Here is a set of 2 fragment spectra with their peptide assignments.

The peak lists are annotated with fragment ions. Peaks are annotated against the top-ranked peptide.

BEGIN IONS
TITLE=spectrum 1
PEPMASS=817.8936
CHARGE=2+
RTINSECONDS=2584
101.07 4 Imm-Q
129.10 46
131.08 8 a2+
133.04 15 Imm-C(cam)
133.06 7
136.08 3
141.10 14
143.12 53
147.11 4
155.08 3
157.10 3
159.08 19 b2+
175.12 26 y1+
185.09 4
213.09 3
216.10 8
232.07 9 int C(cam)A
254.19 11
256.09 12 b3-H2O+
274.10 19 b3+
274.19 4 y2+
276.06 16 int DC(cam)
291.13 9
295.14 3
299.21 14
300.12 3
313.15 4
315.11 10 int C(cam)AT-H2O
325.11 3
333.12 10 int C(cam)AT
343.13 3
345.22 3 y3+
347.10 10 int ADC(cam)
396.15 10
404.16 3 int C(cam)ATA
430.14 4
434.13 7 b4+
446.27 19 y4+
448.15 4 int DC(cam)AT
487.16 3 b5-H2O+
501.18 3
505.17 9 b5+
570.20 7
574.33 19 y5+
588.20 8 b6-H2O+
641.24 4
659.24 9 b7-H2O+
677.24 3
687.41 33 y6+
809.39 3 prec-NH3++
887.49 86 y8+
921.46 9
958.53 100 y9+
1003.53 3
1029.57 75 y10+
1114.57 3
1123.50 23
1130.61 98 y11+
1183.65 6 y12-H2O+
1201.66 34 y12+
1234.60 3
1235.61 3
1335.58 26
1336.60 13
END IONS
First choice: SADC(cam)ATAAAELQTAVR
Certainty: 0.99
Molecular formula: C65H111N21O26S; Share of listed intensity explained: 69%; Observed mass: 1633.773 Da

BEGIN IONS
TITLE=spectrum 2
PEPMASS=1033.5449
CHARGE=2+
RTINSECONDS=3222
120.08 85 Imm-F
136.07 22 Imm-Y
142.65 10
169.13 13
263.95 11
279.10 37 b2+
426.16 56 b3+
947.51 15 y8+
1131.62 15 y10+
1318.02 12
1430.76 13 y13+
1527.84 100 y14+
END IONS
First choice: YDFLPVAEALQESLLTTR
Certainty: 0.90
Molecular formula: C94H148N22O30; Share of listed intensity explained: 88%; Observed mass: 2065.075 Da

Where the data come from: Protease used: trypsin. MS2 spectra: HCD, acquired on Q Exactive.